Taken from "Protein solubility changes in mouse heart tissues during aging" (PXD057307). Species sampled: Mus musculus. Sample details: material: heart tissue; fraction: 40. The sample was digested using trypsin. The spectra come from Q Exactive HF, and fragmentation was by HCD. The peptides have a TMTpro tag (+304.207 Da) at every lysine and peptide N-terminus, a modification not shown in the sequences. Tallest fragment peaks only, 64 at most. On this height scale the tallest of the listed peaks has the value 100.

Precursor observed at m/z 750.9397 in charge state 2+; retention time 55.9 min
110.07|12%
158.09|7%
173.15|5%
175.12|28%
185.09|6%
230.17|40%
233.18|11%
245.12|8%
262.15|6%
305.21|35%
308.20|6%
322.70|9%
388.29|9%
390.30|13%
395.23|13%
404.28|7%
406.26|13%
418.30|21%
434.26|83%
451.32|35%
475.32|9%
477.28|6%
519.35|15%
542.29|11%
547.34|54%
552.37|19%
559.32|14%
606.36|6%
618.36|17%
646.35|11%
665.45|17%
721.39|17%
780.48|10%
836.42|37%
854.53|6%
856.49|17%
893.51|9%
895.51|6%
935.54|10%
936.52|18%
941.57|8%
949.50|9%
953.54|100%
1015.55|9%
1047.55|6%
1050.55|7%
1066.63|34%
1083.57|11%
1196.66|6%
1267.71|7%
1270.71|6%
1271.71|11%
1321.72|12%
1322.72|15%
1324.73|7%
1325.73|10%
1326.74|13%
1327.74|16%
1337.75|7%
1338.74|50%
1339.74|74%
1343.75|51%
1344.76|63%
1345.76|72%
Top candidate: LGMDDLTK
Certainty: highly likely
Also possible: none found
Modified residues: only the fixed ones | Elemental formula: C53[13C]14H115N11[15N]4O20S | Precursor error: +8.9 ppm | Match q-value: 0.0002 | Source protein: Sister chromatid cohesion protein PDS5 homolog B (Pds5b, Q4VA53) | Species: Mus musculus | Measured neutral mass: 1499.865 Da
Fragment annotation: 451.32 is y1, 552.37 is y2, 665.45 is y3, 780.48 is y4, 895.51 is y5, 1083.57 is y7, 542.29 is y7++, 418.30 is b1, 475.32 is b2, 606.36 is b3, 721.39 is b4, 836.42 is b5, 949.50 is b6, 1050.55 is b7, 390.30 is a1, 305.21 is intact tag
Probably mixed in: ELPPLSPSLSR/2 at m/z 750.44, with 175.12 is y1, 262.15 is y2, 547.34 is b2, 559.32 is y5, 646.35 is y6, 854.53 is b5, 856.49 is y8, 941.57 is b6, 953.54 is y9, 1066.63 is y10